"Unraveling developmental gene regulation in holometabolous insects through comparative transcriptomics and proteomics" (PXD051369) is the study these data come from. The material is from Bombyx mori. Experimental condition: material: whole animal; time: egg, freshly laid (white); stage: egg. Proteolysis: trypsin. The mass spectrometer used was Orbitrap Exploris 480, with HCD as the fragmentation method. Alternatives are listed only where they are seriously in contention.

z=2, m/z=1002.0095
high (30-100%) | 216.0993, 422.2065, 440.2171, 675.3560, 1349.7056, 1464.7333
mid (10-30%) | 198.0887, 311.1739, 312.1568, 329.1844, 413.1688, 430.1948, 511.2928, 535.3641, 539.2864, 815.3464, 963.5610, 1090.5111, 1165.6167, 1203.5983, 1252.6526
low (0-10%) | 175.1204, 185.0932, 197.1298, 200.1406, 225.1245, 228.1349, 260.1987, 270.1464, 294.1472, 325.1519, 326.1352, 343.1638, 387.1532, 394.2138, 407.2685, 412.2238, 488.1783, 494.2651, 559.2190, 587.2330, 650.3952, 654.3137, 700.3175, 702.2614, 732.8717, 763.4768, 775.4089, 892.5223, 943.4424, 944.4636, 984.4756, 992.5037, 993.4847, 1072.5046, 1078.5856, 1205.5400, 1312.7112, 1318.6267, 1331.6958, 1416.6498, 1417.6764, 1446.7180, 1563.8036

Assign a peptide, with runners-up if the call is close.
#1 [Gln->pyro-Glu]-QLSQVDPSSDAELDKFIK (confident)

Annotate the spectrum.
y2 260.1987
y3 407.2685
y4 535.3641
y5 650.3952
y6 763.4768
y7 892.5223
y8 963.5610
y9 1078.5856
y10 1165.6167
y11 1252.6526
y12 1349.7056
y12 2+ 675.3560
y13 1464.7333
y13 2+ 732.8717
y14 1563.8036
b2 225.1245
b3 312.1568
b4 440.2171
b5 539.2864
b6 654.3137
y12-H2O 1331.6958
y13-H2O 1446.7180
b3-H2O 294.1472
b4-H2O 422.2065
a2 197.1298
a4 412.2238
a5 511.2928
int PS 185.0932
int SQ-H2O 198.0887
int QV-CO 200.1406
int SQ 216.0993
int QV 228.1349
int LSQ-H2O 311.1739
int LSQ 329.1844
int QVD 343.1638
int DPSS 387.1532
int SQVD 430.1948
int PSSDAE 587.2330

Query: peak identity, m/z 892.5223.
The annotation at m/z 892.5223 is y7, which stands for the last 7 residues (ELDKFIK), charge 1+.

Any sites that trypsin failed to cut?
No cut occurred after K15, so the count is 1.